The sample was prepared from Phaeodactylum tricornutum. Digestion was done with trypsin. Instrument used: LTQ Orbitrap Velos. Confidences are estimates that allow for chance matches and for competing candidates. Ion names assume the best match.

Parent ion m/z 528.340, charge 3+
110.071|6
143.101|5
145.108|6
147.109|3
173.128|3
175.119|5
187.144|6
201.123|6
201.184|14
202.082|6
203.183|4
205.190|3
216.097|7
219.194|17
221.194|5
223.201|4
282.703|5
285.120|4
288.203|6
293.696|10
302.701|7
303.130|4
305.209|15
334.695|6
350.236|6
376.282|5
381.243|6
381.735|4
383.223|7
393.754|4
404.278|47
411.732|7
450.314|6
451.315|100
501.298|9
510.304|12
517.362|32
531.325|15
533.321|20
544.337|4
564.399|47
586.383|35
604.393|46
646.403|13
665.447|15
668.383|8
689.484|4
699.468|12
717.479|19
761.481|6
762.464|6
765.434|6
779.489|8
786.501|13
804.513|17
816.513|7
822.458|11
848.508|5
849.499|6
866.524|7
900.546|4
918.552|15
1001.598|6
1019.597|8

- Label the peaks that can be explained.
  451.315: y1
404.278: b1
564.399: y2
604.393: b3
586.383: b3-H2O
517.362: b2
717.479: b4
804.513: b5
305.209: intact tag
918.552: b6
665.447: y3
786.501: b5-H2O
699.468: b4-H2O
779.489: y4
1019.597: b7
216.097: internal NT
866.524: y5
762.464: y4-NH3
202.082: internal SN
849.499: y5-NH3
381.243: y4-H2O++
761.481: y4-H2O
201.123: internal LS
848.508: y5-H2O
282.703: y2++
376.282: a1
303.130: internal SNT
381.735: y4-NH3++
285.120: internal SNT-H2O
689.484: a4
900.546: b6-H2O
173.128: internal LS-CO

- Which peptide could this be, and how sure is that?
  {"(+304.21)-VLSLSNTLK(+304.21)": "99%"}

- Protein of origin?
  Conserved oligomeric Golgi complex subunit 5 helical domain-containing protein (PTTT1_LOCUS2179, A0A8J9RZ74), residues 188 to 196.

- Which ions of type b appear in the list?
  b1, b2, b3, b4, b5, b6 and b7.

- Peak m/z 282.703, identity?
  The peak at m/z 282.703 belongs to y2++, i.e. the last 2 residues (LK), charge 2+.

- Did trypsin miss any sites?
  No missed sites.